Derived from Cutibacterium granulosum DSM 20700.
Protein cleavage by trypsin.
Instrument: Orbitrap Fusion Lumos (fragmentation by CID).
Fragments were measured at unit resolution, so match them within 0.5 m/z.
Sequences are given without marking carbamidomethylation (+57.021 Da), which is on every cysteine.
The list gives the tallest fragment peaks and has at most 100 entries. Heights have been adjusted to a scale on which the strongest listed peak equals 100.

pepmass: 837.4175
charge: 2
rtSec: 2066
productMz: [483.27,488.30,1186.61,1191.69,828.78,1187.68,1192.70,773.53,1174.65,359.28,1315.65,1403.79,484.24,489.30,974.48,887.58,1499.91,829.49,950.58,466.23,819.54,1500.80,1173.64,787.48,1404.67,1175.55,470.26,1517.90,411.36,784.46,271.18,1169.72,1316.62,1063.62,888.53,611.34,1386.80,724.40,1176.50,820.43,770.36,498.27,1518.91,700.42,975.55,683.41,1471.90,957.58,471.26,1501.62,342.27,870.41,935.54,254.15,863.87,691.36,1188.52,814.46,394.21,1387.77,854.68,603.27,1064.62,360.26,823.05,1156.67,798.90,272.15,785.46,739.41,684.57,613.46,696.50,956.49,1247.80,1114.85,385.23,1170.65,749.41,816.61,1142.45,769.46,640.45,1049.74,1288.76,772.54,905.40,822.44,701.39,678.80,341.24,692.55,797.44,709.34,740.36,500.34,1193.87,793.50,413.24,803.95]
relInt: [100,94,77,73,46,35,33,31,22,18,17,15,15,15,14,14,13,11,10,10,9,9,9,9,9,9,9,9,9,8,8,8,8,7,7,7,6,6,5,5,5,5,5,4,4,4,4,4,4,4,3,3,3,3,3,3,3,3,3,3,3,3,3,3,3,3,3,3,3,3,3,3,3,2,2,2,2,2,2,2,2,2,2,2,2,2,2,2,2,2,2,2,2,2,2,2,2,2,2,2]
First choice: RNPDQLYSPDEALR
Confidence in the match: firm
Alternatives: n/a
Modified residues: none | Calculated monoisotopic mass: 1672.8169 Da | Matched intensity: 78% | Cleavages seen: 11 of 13 | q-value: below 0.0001 | Taxon: Cutibacterium granulosum
Assigned peaks: 254.15 (b2-NH3), 271.18 (b2), 341.24 (y3-H2O), 342.27 (y3-NH3), 359.28 (y3), 360.26 (y3 iso1), 466.23 (b4-NH3), 470.26 (y4-H2O), 483.27 (b4), 484.24 (b4 iso1), 488.30 (y4), 489.30 (y4 iso1), 603.27 (y5), 611.34 (b5), 683.41 (y6-NH3), 696.50 (a6), 700.42 (y6), 701.39 (y6 iso1), 724.40 (b6), 769.46 (y7-H2O), 770.36 (y7-NH3), 787.48 (y7), 828.78 (p-H2O++), 870.41 (b7-NH3), 887.58 (b7), 888.53 (b7 iso1), 950.58 (y8), 956.49 (b8-H2O), 957.58 (b8-NH3), 974.48 (b8), 975.55 (b8 iso1), 1063.62 (y9), 1064.62 (y9 iso1), 1173.64 (y10-H2O), 1174.65 (y10-NH3), 1175.55 (y10-NH3 iso1), 1186.61 (b10), 1187.68 (b10 iso1), 1191.69 (y10), 1192.70 (y10 iso1), 1288.76 (y11-H2O), 1315.65 (b11), 1316.62 (b11 iso1), 1403.79 (y12), 1404.67 (y12 iso1), 1499.91 (b13), 1517.90 (y13), 1518.91 (y13 iso1)